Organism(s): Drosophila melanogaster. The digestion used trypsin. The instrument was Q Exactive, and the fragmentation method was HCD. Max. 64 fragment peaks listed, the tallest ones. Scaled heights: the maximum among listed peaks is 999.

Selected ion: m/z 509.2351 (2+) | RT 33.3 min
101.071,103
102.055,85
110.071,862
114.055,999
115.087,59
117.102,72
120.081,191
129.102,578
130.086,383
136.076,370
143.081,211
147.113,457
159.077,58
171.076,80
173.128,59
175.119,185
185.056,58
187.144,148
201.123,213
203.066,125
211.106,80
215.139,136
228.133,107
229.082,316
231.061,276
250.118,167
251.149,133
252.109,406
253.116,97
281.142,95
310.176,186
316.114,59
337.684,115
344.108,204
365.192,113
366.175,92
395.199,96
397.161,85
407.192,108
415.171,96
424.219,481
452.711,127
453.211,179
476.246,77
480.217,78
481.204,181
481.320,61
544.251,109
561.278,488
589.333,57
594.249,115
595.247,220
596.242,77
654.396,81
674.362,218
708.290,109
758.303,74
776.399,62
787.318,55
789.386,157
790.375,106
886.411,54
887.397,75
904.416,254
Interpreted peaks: y1 +K (147.113), y2 +Y (310.176), y3 +N (424.219), y4 +H (561.278), y4++ (281.142), y5 +L (674.362), y5++ (337.684), y6 +D (789.386), y6++ (395.199), y7 +D (904.416), y7++ (452.711), b1 +(ac)-A (114.055), b2 +D (229.082), b3 +D (344.108), b5 +LH (594.249), b6 +N (708.290), y1-H2O (129.102), y1-NH3 (130.086), y3-NH3 (407.192), y4-NH3 (544.251), y7-H2O (886.411), a3 (316.114), internal-DD-CO (203.066), internal-DD (231.061), internal-LH (251.149), internal-HN (252.109), internal-LHN (365.192), internal-DLH (366.175), internal-HNY (415.171), internal-DLHN (480.217), internal-DDLH (481.204), immonium H (110.071), immonium Y (136.076)
Proposed peptides:
#1 (ac)-ADDLHNYK (very high)
Intensity explained: 72% | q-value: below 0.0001 | Protein: Survival of motor neuron-related-splicing factor 30 (Spf30, Q95RI7) | Location: 2-9 | Observed mass: 1016.456 Da | Stretches of unproven order: none